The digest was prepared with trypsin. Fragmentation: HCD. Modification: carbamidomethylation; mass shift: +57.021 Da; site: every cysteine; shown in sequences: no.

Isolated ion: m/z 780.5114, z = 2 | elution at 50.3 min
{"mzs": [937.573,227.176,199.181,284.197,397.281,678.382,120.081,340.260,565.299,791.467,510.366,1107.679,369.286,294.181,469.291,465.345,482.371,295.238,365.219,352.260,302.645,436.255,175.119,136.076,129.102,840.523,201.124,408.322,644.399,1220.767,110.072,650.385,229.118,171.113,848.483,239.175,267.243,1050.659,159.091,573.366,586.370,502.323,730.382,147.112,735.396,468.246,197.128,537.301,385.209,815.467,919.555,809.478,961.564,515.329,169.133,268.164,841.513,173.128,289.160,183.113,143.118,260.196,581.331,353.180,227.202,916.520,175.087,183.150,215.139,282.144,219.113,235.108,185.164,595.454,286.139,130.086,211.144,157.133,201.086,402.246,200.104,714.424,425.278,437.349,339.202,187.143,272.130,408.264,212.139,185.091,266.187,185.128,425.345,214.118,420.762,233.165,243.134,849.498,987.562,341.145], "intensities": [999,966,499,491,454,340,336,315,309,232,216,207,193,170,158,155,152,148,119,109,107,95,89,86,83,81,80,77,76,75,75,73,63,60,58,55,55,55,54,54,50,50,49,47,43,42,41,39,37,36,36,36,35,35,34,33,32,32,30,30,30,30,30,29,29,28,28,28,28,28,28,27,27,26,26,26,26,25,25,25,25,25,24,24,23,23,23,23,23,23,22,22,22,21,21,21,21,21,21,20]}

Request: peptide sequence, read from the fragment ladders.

Converting the precursor at m/z 780.5114 (2+) to neutral mass gives 1559.008 Da.

y series, C-terminal residue first, counted from water plus a proton (19.018):
y1 147.112: +128.094 = K
y2 260.196: +113.084 = L/I
y4 502.323: +242.127 = possibly E + L/I, or K + N (order not shown)
y5 573.366: +71.043 = A
y6 644.399: +71.033 = A
y8 840.523: +196.124 = possibly P + V (order not shown)
y9 937.573: +97.050 = P
y10 1050.659: +113.086 = L/I
y11 1107.679: +57.020 = G
y12 1220.767: +113.088 = L/I
Remaining mass between the last y ion and MH+: 339.25 = an unassigned stretch

We read the b series from the N-terminus, starting from a proton (1.007):
b2 227.176: +226.169 = maybe L/I + L/I
b3 340.260: +113.084 = L/I
b5 510.366: +170.106 = possibly A + V, or G + L/I (order not shown)

These singly charged ions give only part of the sequence: [226.169]LLGLP[196.124]AA[242.127]LK. Read L as L or I.

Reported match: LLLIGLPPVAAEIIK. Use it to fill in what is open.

226.169 Da is LL, whose residues add up to 226.168.
196.124 Da is PV, whose residues add up to 196.121.
242.127 Da is EI, whose residues add up to 242.127.
The peptide's calculated mass is 1559.006 Da.

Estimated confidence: confident, 99%
Fragment annotation: 129.102 [y1-H2O], 130.086 [y1-NH3], 147.112 [y1], 199.181 [a2], 227.176 [b2], 260.196 [y2], 268.164 [int GLP], 284.197 [int LIG], 294.181 [int PPV], 339.202 [int PVAA], 340.260 [b3], 365.219 [int GLPP], 385.209 [int AAEI], 397.281 [int LLIG], 420.762 [y8^2], 436.255 [int PPVAA], 468.246 [int PVAAE], 469.291 [y9^2], 482.371 [a5], 502.323 [y4], 510.366 [b5], 565.299 [int PPVAAE], 573.366 [y5], 581.331 [int PVAAEI], 644.399 [y6], 840.523 [y8], 919.555 [y9-H2O], 937.573 [y9], 1050.659 [y10], 1107.679 [y11], 1220.767 [y12]